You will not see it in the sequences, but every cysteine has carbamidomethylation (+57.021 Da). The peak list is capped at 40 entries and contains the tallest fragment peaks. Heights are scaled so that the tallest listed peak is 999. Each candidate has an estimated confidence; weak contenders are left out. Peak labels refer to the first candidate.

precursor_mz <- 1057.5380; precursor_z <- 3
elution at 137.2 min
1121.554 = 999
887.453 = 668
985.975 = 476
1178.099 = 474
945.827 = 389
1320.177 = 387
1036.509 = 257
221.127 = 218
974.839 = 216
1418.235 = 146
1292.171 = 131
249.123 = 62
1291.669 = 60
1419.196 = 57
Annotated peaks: 887.453 = y7 | 985.975 = y18 2+ | 1036.509 = y19 2+ +T | 1121.554 = y21 2+ +GI | 1178.099 = y22 2+ +I | 1291.669 = y25 2+ +GGL | 1418.235 = y28 2+ +PVG | 945.827 = y28 3+ | 974.839 = y29 3+ +S | 249.123 = b2 +TF | 1320.177 = b27 2+ | 221.127 = a2 | 1292.171 = y25 2+ 13C
Peptide call: TFSPVGGGLIGITPGAQGNTNKTDPEETRQK (0.90)
Elemental formula: C135H220N40O48 | Calculated monoisotopic mass: 3169.6004 Da | Precursor mass error: -2.6 ppm | Matched intensity: 99% | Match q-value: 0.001 | Organism: Pseudomonas putida | Precursor neutral mass: 3169.592 Da | Order not shown by the fragments: T1-F2, P4-G6, G7-L9, G11-I12, P14-D24, P25-E27, T28-K31

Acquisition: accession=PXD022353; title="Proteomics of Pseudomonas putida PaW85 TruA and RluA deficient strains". Sample organism: Pseudomonas putida KT2440. Sample details: strain: PaW85 (KT2440 isogenic); material: whole cells; genotype: wild type; medium: M9 glucose + casamino acids; time: mid-log phase. The peptides come from proteins digested with trypsin. The mass spectrometer was LTQ Orbitrap XL.